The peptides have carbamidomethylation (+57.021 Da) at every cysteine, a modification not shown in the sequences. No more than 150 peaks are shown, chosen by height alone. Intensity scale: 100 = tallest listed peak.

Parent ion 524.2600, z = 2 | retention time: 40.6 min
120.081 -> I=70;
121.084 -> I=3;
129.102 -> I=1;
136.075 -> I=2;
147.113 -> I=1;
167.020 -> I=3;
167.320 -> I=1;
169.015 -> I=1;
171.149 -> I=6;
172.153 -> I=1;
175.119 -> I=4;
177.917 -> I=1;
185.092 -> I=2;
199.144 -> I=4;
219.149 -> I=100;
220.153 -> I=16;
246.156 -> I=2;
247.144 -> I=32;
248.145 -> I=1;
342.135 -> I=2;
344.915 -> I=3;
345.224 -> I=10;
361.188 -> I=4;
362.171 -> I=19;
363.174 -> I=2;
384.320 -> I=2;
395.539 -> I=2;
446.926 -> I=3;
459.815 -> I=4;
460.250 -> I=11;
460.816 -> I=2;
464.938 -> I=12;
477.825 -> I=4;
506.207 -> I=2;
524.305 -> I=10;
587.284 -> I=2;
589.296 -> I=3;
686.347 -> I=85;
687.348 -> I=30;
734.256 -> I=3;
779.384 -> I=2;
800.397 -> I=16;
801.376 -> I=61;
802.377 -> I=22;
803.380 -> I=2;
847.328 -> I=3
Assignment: FVN(deam)PEDVAR, 99%
Elemental formula: C46H70N12O16 | Precursor mass error: +2.1 ppm | Explained intensity: 83% | Species: Homo sapiens | Precursor neutral mass: 1046.505 Da | Residues whose order the peaks leave open: F1-V2
What each peak is: 120.081 [imm(F)], 121.084 [imm(F) iso1], 175.119 [y1+], 219.149 [a2+], 220.153 [a2+ iso1], 246.156 [y2+], 247.144 [b2+], 248.145 [b2+ iso1], 345.224 [y3+], 362.171 [b3+], 363.174 [b3+ iso1], 460.250 [y4+], 589.296 [y5+], 686.347 [y6+], 687.348 [y6+ iso1], 801.376 [y7+], 802.377 [y7+ iso1], 803.380 [y7+ iso2]

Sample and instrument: Biological source: Homo sapiens. Protein cleavage by trypsin. The data were collected using HCD fragmentation.